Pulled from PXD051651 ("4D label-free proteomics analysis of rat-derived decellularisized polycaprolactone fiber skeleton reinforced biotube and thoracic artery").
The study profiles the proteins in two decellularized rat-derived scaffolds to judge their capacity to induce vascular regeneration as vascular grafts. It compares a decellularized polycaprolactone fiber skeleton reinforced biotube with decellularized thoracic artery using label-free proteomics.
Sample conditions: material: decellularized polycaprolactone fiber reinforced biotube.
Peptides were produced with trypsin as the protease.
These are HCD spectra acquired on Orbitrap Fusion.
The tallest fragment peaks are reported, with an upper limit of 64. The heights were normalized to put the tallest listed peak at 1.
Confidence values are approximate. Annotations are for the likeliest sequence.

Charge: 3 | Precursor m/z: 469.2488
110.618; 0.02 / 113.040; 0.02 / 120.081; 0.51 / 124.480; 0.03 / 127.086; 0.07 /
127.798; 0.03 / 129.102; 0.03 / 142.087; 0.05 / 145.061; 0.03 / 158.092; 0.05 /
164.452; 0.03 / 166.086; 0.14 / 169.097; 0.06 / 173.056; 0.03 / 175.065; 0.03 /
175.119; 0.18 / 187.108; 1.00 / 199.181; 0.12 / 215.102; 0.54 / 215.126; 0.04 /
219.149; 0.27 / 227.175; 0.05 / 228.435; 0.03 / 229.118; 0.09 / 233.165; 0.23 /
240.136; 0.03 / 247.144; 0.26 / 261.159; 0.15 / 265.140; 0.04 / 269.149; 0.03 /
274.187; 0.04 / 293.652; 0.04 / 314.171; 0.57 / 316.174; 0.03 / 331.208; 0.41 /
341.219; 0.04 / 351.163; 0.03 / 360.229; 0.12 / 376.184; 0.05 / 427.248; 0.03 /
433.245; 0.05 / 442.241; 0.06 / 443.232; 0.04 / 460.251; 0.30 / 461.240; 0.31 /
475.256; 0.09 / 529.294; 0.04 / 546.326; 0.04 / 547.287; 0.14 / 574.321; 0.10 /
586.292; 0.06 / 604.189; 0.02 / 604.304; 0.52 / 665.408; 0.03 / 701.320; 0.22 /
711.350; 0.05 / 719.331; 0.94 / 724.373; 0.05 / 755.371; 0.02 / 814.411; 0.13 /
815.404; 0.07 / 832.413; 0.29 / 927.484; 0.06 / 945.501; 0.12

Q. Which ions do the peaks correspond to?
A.
175.119	y_1 +R
274.187	y_2 +V
331.208	y_3 +G
460.251	y_4 +E
547.287	y_5 +S
604.304	y_6 +G
719.331	y_7 +D
832.413	y_8 +I
945.501	y_9 +L
215.102	b_2 +DV
314.171	b_3 +V
461.240	b_4 +F
574.321	b_5 +L
158.092	y_1-NH3
442.241	y_4-H2O
265.140	y_5-H2O(2+)
586.292	y_6-H2O
293.652	y_6-H2O(2+)
701.320	y_7-H2O
351.163	y_7-H2O(2+)
814.411	y_8-H2O
927.484	y_9-H2O
443.232	b_4-H2O
187.108	a_2
433.245	a_4
546.326	a_5
145.061	internal-GS
173.056	internal-DG
199.181	internal-LI-CO
219.149	internal-VF-CO
227.175	internal-LI
229.118	internal-ID
233.165	internal-FL-CO
247.144	internal-VF
261.159	internal-FL
360.229	internal-VFL
120.081	immonium F

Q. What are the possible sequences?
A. {"DVVFLIDGSEGVR": "almost certain"}

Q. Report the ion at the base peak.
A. For m/z 187.108, the assignment is a_2: the first 2 residues (DV), charge 1+, minus CO.

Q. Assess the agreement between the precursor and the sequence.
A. The calculated m/z equals 469.2489; accordingly, the error equals -0.2 ppm.

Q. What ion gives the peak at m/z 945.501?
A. Peak at m/z 945.501, assigned y_9: the last 9 residues (LIDGSEGVR), charge 1+.